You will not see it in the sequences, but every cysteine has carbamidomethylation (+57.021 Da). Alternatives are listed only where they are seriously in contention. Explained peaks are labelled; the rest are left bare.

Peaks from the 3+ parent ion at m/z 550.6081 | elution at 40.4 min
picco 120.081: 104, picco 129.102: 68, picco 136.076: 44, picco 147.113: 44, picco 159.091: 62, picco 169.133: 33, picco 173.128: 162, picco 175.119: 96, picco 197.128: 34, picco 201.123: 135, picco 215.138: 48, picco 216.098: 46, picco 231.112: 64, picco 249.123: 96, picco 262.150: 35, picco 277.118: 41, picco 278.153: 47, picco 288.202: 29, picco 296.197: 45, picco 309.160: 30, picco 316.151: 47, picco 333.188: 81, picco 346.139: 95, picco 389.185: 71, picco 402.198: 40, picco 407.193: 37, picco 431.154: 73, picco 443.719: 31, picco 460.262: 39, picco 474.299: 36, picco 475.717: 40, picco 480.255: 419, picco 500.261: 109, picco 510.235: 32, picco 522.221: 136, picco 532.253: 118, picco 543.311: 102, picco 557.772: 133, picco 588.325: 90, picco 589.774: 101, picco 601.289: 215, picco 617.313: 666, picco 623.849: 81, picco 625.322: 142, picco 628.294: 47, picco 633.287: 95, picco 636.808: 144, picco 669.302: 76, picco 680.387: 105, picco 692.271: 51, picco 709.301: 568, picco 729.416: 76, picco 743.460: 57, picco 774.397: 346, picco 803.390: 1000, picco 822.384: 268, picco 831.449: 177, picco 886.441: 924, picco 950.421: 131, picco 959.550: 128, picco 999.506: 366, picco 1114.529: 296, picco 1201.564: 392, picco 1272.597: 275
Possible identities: unidentified
Observed mass: 1648.802 Da

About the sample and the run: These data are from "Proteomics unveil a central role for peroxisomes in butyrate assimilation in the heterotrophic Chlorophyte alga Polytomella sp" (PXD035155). In terms of species, the sample is from Polytomella sp. SAG 198.80. Sample conditions: strain: SAG 198.80; material: cells; medium: HBP medium with butyrate (1 gC/L); time: exponential growth phase. The digest was prepared with trypsin. MS/MS acquired on Q Exactive HF.